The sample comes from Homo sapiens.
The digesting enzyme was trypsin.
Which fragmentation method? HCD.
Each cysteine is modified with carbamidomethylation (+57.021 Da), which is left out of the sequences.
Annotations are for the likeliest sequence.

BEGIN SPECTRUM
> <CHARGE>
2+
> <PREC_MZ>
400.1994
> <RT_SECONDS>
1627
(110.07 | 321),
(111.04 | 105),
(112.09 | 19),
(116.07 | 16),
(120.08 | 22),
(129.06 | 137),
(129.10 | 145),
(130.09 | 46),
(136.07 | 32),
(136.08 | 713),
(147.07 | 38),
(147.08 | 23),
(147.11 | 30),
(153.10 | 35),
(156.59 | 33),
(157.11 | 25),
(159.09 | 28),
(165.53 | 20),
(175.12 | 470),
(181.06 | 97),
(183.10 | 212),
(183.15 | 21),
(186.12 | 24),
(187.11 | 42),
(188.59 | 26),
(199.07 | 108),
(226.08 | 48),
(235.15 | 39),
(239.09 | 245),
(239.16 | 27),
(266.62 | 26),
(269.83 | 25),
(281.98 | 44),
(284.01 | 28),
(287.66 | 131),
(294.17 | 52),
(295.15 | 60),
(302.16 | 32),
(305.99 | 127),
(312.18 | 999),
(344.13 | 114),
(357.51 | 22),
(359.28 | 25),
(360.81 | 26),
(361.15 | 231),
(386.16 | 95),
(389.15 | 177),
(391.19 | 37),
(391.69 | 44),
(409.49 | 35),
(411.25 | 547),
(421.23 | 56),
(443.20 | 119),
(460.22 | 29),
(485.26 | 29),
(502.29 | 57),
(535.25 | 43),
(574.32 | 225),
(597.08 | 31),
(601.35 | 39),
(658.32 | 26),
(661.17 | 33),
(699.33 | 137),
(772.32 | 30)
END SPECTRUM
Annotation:
imm(H)	110.07
imm(R-NH3)	112.09
imm(Y)	136.08
y1-H2O	157.11
y1	175.12
b2	226.08
y4++	287.66
y2-H2O	294.17
y2-NH3	295.15
y2	312.18
a3	361.15
b3	389.15
prec-H2O++	391.19
prec-NH3++	391.69
y3	411.25
y4	574.32
Suggested sequence: [-17.0265]-QNYVHR (85%)
Formula: C35H50N12O10
Calculated monoisotopic mass: 798.3773 Da
Explained intensity: 60%
Order taken from the database: Q1-N2